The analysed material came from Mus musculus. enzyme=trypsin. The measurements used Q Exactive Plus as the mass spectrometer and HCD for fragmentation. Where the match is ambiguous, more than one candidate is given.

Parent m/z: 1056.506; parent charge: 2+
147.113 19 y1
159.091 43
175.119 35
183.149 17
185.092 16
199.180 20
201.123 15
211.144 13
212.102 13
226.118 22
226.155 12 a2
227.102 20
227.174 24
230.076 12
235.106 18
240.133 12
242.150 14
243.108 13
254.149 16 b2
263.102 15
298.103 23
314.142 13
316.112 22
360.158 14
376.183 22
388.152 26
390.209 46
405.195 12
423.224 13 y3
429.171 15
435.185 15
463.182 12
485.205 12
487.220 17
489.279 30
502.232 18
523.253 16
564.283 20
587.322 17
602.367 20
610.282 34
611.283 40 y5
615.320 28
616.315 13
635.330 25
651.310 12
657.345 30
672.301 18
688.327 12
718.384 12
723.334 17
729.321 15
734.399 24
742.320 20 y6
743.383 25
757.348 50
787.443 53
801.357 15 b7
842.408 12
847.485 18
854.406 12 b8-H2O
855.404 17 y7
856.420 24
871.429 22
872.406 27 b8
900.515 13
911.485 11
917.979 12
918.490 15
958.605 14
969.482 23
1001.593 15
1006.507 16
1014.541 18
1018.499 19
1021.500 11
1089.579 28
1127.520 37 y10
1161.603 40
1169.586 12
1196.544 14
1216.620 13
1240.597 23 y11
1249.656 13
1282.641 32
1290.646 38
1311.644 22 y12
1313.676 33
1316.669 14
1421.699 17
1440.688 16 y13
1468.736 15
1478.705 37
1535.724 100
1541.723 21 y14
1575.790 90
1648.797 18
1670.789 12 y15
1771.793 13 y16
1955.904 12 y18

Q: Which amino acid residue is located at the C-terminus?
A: Lysine (K)

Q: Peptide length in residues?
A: A total of 19 residues.

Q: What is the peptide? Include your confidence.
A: [+57.0215]-VPSTETEALASNLMGMFEK
Confidence in the match: fairly confident, 90%
Another precursor seems to contribute: EADFLGGMEC[+57.0215]TLGQIVSQR (2+), giving y1 175.119, b3 316.112, y3 390.209, b4 463.182, y4 489.279, y7 787.443, y10 1161.603, y11 1290.646, y13 1478.705, y14 1535.724